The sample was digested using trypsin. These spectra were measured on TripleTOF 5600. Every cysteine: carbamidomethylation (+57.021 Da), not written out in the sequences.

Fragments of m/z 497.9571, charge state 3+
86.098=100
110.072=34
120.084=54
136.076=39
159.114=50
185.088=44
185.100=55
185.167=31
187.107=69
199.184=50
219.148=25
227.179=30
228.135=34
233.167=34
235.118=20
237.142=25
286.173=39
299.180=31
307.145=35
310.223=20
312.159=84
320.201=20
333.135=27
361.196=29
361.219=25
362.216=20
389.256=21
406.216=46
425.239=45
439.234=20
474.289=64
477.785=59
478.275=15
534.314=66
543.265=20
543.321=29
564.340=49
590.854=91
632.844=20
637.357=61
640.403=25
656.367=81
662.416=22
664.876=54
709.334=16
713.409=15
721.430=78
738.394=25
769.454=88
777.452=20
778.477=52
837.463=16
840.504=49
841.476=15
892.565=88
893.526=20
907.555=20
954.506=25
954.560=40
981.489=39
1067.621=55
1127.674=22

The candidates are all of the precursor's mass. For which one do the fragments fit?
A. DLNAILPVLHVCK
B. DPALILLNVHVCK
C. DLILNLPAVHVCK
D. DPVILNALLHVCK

D, DPVILNALLHVCK. b and y ions matched: 4 for A, 3 for B, 3 for C and 11 for D.

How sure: confident
Assigned peaks: {"y2": 307.145, "y3": 406.216, "y4": 543.265, "y5": 656.367, "y6": 769.454, "y8": 954.506, "y9": 1067.621, "y9(2+)": 534.314, "y10(2+)": 590.854, "b3": 312.159, "b4": 425.239, "immonium L/I": 86.098, "immonium H": 110.072}